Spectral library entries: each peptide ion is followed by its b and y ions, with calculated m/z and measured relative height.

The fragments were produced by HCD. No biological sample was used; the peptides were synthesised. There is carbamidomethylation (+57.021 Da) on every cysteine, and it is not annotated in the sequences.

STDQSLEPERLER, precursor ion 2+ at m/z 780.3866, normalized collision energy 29
175.12 31 y(1)
189.09 6 b(2)
304.11 3 b(3)
304.16 3 y(2)
400.22 21 y(6)^2
417.25 7 y(3)
432.17 5 b(4)
464.75 2 y(7)^2
519.20 4 b(5)
521.29 3 y(8)^2
564.80 6 y(9)^2
573.35 8 y(4)
628.83 100 y(10)^2
632.29 3 b(6)
686.35 12 y(11)^2
736.87 4 y(12)^2
761.33 3 b(7)
799.44 19 y(6)
928.48 2 y(7)
1128.60 3 y(9)
1143.53 3 b(10)
1385.65 18 b(12)

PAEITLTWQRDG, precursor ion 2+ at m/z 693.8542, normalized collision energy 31
169.10 44 b(2)
298.14 100 b(3)
347.17 9 y(3)
411.22 28 b(4)
475.23 12 y(4)
512.27 12 b(5)
598.82 2 b(10)^2
625.36 6 b(6)
656.34 2 b(11)^2
661.31 26 y(5)
726.40 5 b(7)
762.35 49 y(6)
875.44 35 y(7)
976.48 87 y(8)
1089.57 29 y(9)
1218.61 32 y(10)
1289.65 21 y(11)

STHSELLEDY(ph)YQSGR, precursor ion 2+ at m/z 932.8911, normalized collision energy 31
175.12 11 y(1)
326.15 49 b(3)
413.18 24 b(4)
447.23 9 y(4)
542.22 68 b(5)
655.30 54 b(6)
768.39 15 b(7)
838.85 90 y(13)^2
853.32 73 y(6)
897.43 10 b(8)
968.35 63 y(7)
1012.46 8 b(9)
1097.39 78 y(8)
1210.48 100 y(9)
1323.56 59 y(10)
1452.60 31 y(11)
1539.64 71 y(12)

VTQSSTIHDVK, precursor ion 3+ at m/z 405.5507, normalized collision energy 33
147.11 57 y(1)
181.11 3 y(3)^2
201.12 28 b(2)
246.18 100 y(2)
249.64 5 y(4)^2
306.18 2 y(5)^2
356.70 6 y(6)^2
361.21 30 y(3)
400.22 8 y(7)^2
443.74 9 y(8)^2
498.27 74 y(4)
507.76 1 y(9)^2
558.29 3 y(10)^2
611.35 19 y(5)
712.40 17 y(6)
799.43 21 y(7)
886.46 47 y(8)

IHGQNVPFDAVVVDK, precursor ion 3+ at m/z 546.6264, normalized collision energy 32
147.11 6 y(1)
251.15 19 b(2)
262.14 15 y(2)
275.64 8 b(5)^2
308.17 2 b(3)
325.17 6 b(6)^2
361.21 16 y(3)
373.70 2 b(7)^2
436.23 13 b(4)
460.28 22 y(4)
495.27 55 y(9)^2
540.27 2 b(10)^2
550.27 100 b(5)
559.34 11 y(5)
630.38 13 y(6)
649.34 55 b(6)
745.41 30 y(7)
892.48 22 y(8)
989.53 56 y(9)
1079.53 1 b(10)

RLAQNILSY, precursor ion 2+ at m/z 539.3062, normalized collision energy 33
182.08 68 y(1)
235.15 4 b(4)^2
269.11 72 y(2)
270.19 2 b(2)
292.17 11 b(5)^2
341.23 6 b(3)
348.71 9 b(6)^2
448.77 6 b(8)^2
469.29 19 b(4)
583.33 100 b(5)
696.42 91 b(6)
809.50 81 b(7)
896.53 24 b(8)

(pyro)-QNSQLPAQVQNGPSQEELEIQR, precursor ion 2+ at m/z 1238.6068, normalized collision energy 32
175.12 20 y(1)
226.08 11 b(2)
303.18 37 y(2)
313.11 21 b(3)
416.26 40 y(3)
441.17 100 b(4)
545.30 30 y(4)
554.26 58 b(5)
651.31 4 b(6)
658.39 21 y(5)
722.35 5 b(7)
764.37 1 y(13)^2
787.43 18 y(6)
850.41 2 b(8)
877.94 2 y(15)^2
916.47 20 y(7)
949.47 12 b(9)
961.98 29 y(17)^2
1018.52 7 y(18)^2
1044.53 7 y(8)
1131.56 3 y(9)
1228.62 30 y(10)
1248.60 3 b(12)
1285.64 62 y(11)
1399.68 39 y(12)
1527.74 38 y(13)
1626.81 22 y(14)
1754.87 6 y(15)
1825.90 2 y(16)
1922.96 24 y(17)

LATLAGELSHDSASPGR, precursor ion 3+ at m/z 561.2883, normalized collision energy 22
185.13 28 b(2)
286.18 16 b(3)
329.19 3 y(3)
399.26 7 b(4)
413.69 4 y(8)^2
416.23 3 y(4)
457.21 4 y(9)^2
470.30 9 b(5)
487.26 1 y(5)
513.75 4 y(10)^2
574.29 3 y(6)
598.30 1 b(12)^2
606.78 76 y(12)^2
642.30 100 y(13)^2
689.32 3 y(7)
698.84 34 y(14)^2
749.37 93 y(15)^2
784.89 18 y(16)^2

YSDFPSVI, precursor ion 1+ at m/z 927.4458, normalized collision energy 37
132.10 10 y(1)
231.17 42 y(2)
251.10 36 b(2)
318.20 7 y(3)
366.13 100 b(3)
415.26 36 y(4)
513.20 5 b(4)
562.32 3 y(5)
610.25 2 b(5)

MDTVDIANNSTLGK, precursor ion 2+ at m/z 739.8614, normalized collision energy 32
147.11 9 y(1)
204.13 24 y(2)
247.07 51 b(2)
317.22 15 y(3)
348.12 57 b(3)
418.27 13 y(4)
447.19 6 b(4)
505.30 11 y(5)
516.77 3 y(10)^2
562.22 16 b(5)
619.34 10 y(6)
675.30 5 b(6)
733.38 35 y(7)
804.42 90 y(8)
917.51 37 y(9)
1032.53 100 y(10)
1131.60 23 y(11)
1232.65 10 y(12)
1347.68 7 y(13)

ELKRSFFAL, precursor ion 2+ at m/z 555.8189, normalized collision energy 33
132.10 100 y(1)
203.14 65 y(2)
243.13 11 b(2)
350.21 9 y(3)
434.76 11 y(7)^2
454.75 9 b(7)^2
490.27 24 b(8)^2
491.30 20 y(8)^2
527.33 13 b(4)
740.41 30 y(6)
761.43 33 b(6)
868.50 54 y(7)
908.50 63 b(7)
979.54 48 b(8)